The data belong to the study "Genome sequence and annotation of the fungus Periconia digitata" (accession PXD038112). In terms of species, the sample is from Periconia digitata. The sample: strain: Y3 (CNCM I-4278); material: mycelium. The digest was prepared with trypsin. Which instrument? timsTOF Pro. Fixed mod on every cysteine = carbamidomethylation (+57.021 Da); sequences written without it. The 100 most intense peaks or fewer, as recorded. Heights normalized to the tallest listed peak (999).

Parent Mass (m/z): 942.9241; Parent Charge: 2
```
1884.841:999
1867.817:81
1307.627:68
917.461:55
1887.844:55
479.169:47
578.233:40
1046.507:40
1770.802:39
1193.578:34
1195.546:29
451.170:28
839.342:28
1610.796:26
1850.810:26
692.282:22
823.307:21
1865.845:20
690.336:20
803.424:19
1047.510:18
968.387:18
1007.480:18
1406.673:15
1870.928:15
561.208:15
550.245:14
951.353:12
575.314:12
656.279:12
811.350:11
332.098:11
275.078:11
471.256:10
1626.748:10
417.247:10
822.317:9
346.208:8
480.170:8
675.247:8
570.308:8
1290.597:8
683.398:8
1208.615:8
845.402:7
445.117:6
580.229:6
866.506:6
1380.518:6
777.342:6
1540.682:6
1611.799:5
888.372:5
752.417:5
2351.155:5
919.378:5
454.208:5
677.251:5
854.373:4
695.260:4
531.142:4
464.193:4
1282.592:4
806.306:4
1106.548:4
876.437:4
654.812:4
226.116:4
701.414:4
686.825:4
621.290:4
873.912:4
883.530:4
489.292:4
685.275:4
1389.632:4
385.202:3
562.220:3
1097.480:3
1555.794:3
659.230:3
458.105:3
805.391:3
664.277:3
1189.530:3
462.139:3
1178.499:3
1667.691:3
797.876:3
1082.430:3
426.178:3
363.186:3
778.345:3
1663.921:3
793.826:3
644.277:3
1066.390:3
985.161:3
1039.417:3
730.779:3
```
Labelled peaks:
346.208 y3 +QAK
417.247 y4 +A
575.314 y6 +SA
690.336 y7 +D
803.424 y8 +L
917.461 y9 +N
1046.507 y10 +E
1193.578 y11 +F
1307.627 y12 +N
1406.673 y13 +V
1610.796 y15 +GF
1770.802 y16 +C
275.078 b2 +NC
332.098 b3 +G
479.169 b4 +F
578.233 b5 +V
692.282 b6 +N
839.342 b7 +F
968.387 b8 +E
1082.430 b9 +N
1667.691 b15
471.256 y5-NH3
1290.597 y12-NH3
1389.632 y13-NH3
462.139 b4-NH3
561.208 b5-NH3
675.247 b6-NH3
822.317 b7-NH3
951.353 b8-NH3
1178.499 b10-NH3
1380.518 b12-NH3
451.170 a4
550.245 a5
811.350 a7
1884.841 precursor
464.193 int CGFV
480.170 b4 isotope
1047.510 y10 isotope
1611.799 y15 isotope
Best hit: NCGFVNFENLDSAAQAK
ID confidence: near certain
Molecular formula: C80H121N23O28S
Mass error: -7.2 ppm
Matched intensity: 77%
Backbone bonds with an ion: 14 of 16
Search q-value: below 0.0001
Protein: RNA binding protein Jsn1 (PDIGIT_LOCUS7553, A0A9W4XVG3)
Taxon: Periconia digitata
Observed mass: 1883.834 Da
Order not shown by the fragments: S12-A13, A16-K17